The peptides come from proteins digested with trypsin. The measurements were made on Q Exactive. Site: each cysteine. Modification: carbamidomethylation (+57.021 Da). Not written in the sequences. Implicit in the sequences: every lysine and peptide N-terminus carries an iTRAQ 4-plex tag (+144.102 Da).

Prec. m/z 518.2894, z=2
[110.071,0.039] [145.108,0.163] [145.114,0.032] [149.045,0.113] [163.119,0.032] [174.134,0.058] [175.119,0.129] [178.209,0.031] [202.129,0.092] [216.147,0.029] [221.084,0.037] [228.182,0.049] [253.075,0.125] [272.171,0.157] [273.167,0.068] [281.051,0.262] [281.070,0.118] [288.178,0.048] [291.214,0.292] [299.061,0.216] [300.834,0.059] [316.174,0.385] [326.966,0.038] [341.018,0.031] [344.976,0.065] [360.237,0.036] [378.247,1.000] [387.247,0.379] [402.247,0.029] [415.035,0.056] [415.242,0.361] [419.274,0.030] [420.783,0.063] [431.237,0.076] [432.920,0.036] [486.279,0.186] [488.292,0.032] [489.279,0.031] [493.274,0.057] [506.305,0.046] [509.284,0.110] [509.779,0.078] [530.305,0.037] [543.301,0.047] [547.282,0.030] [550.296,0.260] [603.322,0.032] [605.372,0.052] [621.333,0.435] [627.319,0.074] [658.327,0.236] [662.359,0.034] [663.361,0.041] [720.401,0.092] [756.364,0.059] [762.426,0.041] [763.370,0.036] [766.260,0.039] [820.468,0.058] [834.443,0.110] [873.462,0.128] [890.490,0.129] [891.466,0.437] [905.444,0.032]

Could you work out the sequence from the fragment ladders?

Converting the precursor at m/z 518.2894 (2+) to neutral mass gives 1034.564 Da.

y series, read from the C-terminus, beginning at water plus a proton (19.018):
y1 291.214: +272.196 = K(+144.10)
y2 378.247: +87.033 = S
y3 493.274: +115.027 = D
y4 550.296: +57.022 = G
y5 621.333: +71.037 = A
y6 720.401: +99.068 = V
y7 834.443: +114.042 = N
Mass difference, last y ion to MH+: 201.13 = G with the terminal +144.10

b series, N-terminal residue first, counted from a proton (1.007):
b1 202.129: +201.122 = G with the terminal +144.10
b2 316.174: +114.045 = N
b3 415.242: +99.068 = V
b4 486.279: +71.037 = A
b5 543.301: +57.022 = G
b6 658.327: +115.026 = D
Delta mass, final b ion to full peptide (MH+ minus water): 359.23 = a gap that could be K(+144.10) + S

Peptide: GNVAGDSK | calculated mass: 1034.560 Da.

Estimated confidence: 0.99
Labelled peaks: 378.25: y2, 621.33: y5, 316.17: b2, 387.25: a3, 415.24: b3, 291.21: y1, 550.30: y4, 658.33: b6, 486.28: b4, 145.11: cleaved tag, 834.44: y7, 509.28: precursor-18^2, 720.40: y6, 202.13: b1, 509.78: precursor-17^2, 174.13: a1, 493.27: y3, 288.18: a2, 543.30: b5, 360.24: y2-18, 603.32: y5-18